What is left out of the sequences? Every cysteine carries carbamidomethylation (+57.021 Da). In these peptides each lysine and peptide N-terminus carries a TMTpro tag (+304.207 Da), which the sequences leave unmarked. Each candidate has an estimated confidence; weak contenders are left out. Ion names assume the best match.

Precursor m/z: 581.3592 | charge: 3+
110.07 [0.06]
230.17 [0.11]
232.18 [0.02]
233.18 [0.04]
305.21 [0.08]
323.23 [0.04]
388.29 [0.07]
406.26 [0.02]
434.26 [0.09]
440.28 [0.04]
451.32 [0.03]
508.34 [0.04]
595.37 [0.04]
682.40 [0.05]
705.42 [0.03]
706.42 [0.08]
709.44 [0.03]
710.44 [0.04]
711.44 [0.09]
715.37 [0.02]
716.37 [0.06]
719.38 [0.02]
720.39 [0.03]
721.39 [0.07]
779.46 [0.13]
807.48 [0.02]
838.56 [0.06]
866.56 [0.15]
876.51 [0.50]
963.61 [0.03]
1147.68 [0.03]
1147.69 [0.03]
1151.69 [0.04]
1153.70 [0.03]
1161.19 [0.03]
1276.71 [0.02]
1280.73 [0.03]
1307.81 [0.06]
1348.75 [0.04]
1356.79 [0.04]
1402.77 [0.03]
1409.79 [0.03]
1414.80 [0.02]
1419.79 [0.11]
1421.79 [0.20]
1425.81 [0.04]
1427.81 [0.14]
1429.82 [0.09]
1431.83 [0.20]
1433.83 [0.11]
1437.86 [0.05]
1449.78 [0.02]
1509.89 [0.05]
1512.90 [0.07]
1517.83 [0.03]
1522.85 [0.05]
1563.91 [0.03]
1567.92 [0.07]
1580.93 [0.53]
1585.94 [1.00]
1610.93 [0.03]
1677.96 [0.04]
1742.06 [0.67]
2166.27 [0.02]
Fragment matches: 451.32 y1 +K, 508.34 y2 +G, 595.37 y3 +S, 682.40 y4 +S, 779.46 y5 +P, 876.51 y6 +P, 434.26 b1 +E, 866.56 b2 +K, 963.61 b3 +P, 1147.69 b5 +PS, 406.26 a1, 838.56 a2, 1742.06 parent, 305.21 whole tag
Rank 1: EKPPSSGK (99%)
Calculated monoisotopic mass: 1741.0556 Da | Error: +0.1 ppm | Intensity explained: 32% | Bond coverage: 7 of 7 | Residues whose order the peaks leave open: none

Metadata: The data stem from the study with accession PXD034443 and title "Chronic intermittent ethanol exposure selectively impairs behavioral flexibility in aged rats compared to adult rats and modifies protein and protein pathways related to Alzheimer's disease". Sample source (organism): Rattus norvegicus. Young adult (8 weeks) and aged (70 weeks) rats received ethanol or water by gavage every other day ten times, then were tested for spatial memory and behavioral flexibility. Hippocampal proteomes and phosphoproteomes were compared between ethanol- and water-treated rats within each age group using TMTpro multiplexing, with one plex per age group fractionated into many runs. Recorded for this sample: material: hippocampus; time: young adult (8 weeks old at start); tmt mix: ethanol gavage and water gavage rats; fraction: 8. Proteolysis was carried out with trypsin. Instrument: Q Exactive HF.